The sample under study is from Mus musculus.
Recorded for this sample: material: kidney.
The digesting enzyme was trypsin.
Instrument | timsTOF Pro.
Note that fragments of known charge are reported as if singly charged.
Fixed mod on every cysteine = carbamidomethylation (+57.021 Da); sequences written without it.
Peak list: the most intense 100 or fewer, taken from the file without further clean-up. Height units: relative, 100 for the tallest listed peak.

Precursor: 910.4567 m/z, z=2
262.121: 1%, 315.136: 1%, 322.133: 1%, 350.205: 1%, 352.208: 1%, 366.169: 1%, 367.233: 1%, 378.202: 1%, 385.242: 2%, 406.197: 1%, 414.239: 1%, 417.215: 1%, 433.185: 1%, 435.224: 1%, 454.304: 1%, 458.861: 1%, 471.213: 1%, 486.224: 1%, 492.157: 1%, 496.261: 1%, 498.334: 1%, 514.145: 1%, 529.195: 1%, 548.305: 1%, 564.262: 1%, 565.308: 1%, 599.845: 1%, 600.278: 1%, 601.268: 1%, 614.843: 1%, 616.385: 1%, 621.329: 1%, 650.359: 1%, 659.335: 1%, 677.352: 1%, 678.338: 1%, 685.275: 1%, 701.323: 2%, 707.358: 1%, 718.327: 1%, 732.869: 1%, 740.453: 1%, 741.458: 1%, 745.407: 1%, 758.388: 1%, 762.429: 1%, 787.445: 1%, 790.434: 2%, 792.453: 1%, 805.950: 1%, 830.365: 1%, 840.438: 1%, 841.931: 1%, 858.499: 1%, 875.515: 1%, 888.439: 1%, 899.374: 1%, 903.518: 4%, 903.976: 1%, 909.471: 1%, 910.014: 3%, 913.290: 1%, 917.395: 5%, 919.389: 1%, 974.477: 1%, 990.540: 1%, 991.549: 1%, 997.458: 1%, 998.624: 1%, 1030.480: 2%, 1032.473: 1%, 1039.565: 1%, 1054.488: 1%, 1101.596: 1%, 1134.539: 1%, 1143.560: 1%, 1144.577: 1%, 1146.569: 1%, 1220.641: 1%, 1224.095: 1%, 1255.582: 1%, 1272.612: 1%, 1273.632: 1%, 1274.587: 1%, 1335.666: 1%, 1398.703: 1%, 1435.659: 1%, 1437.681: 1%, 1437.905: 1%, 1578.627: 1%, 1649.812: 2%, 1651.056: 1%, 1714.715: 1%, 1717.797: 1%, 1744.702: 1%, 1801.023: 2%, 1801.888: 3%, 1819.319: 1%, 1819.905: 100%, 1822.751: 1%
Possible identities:
1) GLK(hib)YELISETGGSHDK - strong
Order taken from the database: G1-L2, S13-K16
Matched peaks: 486.22 -> y4, 600.28 -> y6, 701.32 -> y7, 830.37 -> y8, 917.40 -> y9, 1030.48 -> y10, 1143.56 -> y11, 1272.61 -> y12, 1435.66 -> y13, 718.33 -> y13++, 1649.81 -> y14, 385.24 -> b3, 548.31 -> b4, 677.35 -> b5, 790.43 -> b6, 903.52 -> b7, 990.54 -> b8, 1220.64 -> b10, 899.37 -> y9-H2O, 1255.58 -> y12-NH3, 367.23 -> b3-H2O, 659.34 -> b5-H2O, 1101.60 -> b9-H2O, 1819.91 -> precursor